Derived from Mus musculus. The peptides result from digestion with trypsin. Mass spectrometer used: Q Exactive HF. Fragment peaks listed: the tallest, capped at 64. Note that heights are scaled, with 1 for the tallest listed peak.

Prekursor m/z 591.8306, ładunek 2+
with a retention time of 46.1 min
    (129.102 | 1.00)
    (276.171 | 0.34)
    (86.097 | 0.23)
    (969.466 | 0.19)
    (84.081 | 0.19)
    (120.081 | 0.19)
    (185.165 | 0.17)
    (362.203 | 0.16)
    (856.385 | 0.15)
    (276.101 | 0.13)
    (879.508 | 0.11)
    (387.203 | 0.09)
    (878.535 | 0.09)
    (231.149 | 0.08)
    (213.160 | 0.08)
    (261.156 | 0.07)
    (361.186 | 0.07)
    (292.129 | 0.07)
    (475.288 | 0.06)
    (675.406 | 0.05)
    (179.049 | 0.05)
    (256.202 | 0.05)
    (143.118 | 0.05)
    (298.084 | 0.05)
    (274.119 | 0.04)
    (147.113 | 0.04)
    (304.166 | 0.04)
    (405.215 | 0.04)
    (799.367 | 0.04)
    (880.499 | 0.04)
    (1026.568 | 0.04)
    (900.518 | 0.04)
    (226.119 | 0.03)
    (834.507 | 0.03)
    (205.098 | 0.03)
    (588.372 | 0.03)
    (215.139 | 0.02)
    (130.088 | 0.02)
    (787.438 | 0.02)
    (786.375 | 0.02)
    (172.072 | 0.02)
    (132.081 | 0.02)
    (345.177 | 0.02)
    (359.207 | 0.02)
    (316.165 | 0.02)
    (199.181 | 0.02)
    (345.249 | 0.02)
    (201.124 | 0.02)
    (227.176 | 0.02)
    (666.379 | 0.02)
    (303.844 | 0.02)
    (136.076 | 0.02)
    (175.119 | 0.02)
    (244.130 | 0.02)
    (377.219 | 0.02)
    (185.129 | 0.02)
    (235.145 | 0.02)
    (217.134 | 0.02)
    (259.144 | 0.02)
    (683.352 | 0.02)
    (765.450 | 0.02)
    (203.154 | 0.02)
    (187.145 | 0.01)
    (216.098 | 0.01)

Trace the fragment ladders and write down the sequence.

Given a precursor m/z of 591.8306 and a charge of 2+, the neutral mass equals 1181.647 Da.

y ladder as read from the C-terminus, with water plus a proton (19.018) as the base:
y1 147.113: +128.095 = K
y2 261.156: +114.043 = N
y3 362.203: +101.047 = T
y4 475.288: +113.085 = L/I
y5 588.372: +113.084 = L/I
y6 675.406: +87.034 = S
y(n) 1026.568: +351.162 = a gap, not read here
From the last y ion to the intact peptide (MH+): 156.09 = V with the terminal +57.02

b ions in order from the N-terminus, measured from a proton (1.007):
b2 304.166: +303.159 = a mass that would fit F + R
b3 361.186: +57.020 = G

Joining the ladders at b 304.166 and y 1026.568: 147.07 = F
Joining the ladders at b 361.186 and y 675.406: 147.07 = F

We match the spectrum to [Carbamidomethyl]-VFGFSLITNK, calculated mass 1181.644 Da. These steps cannot tell L from I.

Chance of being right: 0.90
Matched peaks: immonium K-NH3 at 84.081, immonium L/I at 86.097, immonium F at 120.081, a1 at 129.102, y1-NH3 at 130.088, y1 at 147.113, internal IT-CO at 187.145, internal LI-CO at 199.181, internal SL at 201.124, internal FG at 205.098, internal IT at 215.139, internal TN at 216.098, internal LI at 227.176, y2-NH3 at 244.130, y2 at 261.156, internal GFS-H2O at 274.119, a2 at 276.171, internal GFS at 292.129, b2 at 304.166, y3-NH3 at 345.177, b3 at 361.186, y3 at 362.203, internal GFSL at 405.215, y4 at 475.288, y5 at 588.372, y6 at 675.406, y9 at 1026.568